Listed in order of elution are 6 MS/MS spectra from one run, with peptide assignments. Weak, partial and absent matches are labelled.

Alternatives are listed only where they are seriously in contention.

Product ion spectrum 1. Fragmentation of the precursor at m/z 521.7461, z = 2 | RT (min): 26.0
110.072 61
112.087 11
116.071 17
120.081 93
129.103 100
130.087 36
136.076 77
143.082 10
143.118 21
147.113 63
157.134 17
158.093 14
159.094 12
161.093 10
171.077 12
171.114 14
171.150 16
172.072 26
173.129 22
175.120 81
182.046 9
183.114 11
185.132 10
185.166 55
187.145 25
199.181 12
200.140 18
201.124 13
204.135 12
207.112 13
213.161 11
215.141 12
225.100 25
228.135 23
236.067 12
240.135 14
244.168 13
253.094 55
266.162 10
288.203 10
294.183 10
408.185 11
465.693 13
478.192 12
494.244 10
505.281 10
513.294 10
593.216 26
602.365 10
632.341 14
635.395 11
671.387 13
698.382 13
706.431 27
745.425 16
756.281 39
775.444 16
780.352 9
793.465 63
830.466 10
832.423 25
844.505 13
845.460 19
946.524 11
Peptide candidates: not identified

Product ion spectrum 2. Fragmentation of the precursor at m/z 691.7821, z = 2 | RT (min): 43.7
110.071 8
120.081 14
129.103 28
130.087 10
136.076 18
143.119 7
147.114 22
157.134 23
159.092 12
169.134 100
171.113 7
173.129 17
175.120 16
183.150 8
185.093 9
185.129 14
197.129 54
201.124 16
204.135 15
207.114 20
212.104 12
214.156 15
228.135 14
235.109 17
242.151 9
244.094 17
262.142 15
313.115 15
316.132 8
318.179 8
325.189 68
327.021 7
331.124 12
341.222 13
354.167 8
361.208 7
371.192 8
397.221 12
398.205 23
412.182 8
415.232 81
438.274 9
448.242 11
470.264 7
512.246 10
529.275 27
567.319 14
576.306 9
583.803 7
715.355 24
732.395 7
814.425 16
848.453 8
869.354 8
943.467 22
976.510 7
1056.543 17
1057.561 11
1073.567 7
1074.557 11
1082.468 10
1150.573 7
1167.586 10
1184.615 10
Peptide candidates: no reliable match

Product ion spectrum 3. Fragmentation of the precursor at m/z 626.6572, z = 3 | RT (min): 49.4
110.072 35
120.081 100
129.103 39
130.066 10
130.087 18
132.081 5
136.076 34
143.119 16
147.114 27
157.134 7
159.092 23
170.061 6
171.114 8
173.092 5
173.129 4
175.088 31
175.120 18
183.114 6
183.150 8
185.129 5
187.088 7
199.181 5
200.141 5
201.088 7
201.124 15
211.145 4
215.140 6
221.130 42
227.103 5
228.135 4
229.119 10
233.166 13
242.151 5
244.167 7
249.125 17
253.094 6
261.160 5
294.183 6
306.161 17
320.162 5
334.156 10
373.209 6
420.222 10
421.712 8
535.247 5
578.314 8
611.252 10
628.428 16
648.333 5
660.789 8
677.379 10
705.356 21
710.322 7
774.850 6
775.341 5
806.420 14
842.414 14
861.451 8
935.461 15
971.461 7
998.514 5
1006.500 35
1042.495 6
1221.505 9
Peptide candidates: unassigned

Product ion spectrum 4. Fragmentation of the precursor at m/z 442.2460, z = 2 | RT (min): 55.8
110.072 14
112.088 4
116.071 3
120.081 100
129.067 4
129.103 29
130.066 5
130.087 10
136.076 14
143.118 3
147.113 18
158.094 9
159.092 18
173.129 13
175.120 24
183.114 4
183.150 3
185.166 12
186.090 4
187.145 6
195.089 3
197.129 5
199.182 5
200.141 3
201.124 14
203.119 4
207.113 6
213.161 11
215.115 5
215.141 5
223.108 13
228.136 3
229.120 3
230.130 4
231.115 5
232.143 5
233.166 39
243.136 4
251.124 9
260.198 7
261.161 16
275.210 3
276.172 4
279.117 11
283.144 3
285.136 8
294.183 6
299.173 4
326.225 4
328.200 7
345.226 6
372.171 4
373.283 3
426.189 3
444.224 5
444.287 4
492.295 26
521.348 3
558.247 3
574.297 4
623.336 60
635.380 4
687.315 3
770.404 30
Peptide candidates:
* IFMFLGR: tentative, 50%
* LFMFLGR: tentative, 50%
The I/L forms fit the peaks equally well.
Peak annotations (best match): 112.088 -> imm. R-NH3, 120.081 -> imm. F, 158.094 -> y1-NH3, 175.120 -> y1, 215.115 -> y2-NH3, 232.143 -> y2, 233.166 -> a2, 251.124 -> int(FM-CO), 261.161 -> b2, 279.117 -> int(FM), 328.200 -> y3-NH3, 345.226 -> y3, 426.189 -> int(FMF), 492.295 -> y4, 623.336 -> y5, 770.404 -> y6

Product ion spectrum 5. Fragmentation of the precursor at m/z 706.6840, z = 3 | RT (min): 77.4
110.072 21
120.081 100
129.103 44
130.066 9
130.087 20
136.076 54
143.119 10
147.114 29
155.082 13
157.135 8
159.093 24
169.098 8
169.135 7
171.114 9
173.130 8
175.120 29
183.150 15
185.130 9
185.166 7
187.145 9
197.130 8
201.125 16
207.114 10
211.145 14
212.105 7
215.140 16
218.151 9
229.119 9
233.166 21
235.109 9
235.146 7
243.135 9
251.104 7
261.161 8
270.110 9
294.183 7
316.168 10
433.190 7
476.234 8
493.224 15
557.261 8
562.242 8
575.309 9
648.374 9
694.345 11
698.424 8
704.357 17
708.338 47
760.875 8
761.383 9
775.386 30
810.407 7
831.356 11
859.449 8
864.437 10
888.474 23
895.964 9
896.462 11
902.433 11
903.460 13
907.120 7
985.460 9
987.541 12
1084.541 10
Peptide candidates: no peptide assigned

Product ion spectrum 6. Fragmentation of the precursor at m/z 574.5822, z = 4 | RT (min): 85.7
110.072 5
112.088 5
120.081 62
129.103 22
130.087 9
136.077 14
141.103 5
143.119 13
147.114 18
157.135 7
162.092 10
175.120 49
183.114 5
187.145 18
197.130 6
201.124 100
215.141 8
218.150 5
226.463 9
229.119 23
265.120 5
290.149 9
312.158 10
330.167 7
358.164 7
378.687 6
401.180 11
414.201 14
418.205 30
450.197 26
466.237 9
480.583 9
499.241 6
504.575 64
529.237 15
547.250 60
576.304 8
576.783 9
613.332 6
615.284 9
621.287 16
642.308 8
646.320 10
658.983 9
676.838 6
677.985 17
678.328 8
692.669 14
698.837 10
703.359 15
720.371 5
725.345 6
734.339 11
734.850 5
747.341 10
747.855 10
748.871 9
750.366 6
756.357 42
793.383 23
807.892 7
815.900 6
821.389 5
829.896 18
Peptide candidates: unassigned

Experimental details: Peptides were produced with trypsin as the protease. Precursor fragmentation: HCD.